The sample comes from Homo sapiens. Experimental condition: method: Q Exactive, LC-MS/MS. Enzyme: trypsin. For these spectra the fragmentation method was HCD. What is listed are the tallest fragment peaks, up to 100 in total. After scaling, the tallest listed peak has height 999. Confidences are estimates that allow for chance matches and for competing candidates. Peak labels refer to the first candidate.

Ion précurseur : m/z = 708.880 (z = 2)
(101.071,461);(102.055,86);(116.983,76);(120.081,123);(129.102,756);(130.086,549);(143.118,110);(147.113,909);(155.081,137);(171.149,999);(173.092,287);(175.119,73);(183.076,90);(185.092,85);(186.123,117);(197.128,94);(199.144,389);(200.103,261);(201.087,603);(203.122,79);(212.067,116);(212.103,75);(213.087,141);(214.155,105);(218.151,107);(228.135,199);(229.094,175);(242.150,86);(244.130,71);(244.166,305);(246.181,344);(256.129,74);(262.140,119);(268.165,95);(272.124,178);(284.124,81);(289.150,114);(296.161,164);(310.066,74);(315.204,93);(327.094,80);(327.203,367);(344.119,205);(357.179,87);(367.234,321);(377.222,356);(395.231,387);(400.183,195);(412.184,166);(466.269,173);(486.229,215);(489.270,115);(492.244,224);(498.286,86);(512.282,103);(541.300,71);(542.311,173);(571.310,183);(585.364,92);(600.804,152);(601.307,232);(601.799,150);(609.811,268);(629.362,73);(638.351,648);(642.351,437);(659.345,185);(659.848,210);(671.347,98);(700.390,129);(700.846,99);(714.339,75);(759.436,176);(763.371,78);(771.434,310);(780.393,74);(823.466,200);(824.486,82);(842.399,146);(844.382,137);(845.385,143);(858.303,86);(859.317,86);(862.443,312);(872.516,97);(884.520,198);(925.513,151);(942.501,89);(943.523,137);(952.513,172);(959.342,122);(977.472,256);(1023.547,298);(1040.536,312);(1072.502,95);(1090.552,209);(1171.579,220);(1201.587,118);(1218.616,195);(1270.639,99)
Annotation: immonium Q 101.071, y1-H2O 129.102, y1-NH3 130.086, y1 147.113, a2 171.149, b2 199.144, y2 246.181, b3 327.203, QLD internal 357.179, y3 377.222, DVRD internal 486.229, y4 492.244, y10-H2O(2+) 600.804, y10(2+) 609.811, y11(2+) 659.345, y11(2+) isotope 659.848, y6 763.371, y7 862.443, b8 925.513, y8 977.472, b9 1040.536, y9 1090.552, b10 1171.579, y10-NH3 1201.587, y10 1218.616, b11 1270.639
Top candidate: VVQLDVRDN[Deamidated]MVK (confidence 99%)
Modifications: deamidation on N9 | Cleavages seen: 10 of 11 | Organism: Homo sapiens | Observed mass: 1415.745 Da | Order not shown by the fragments: R7-D8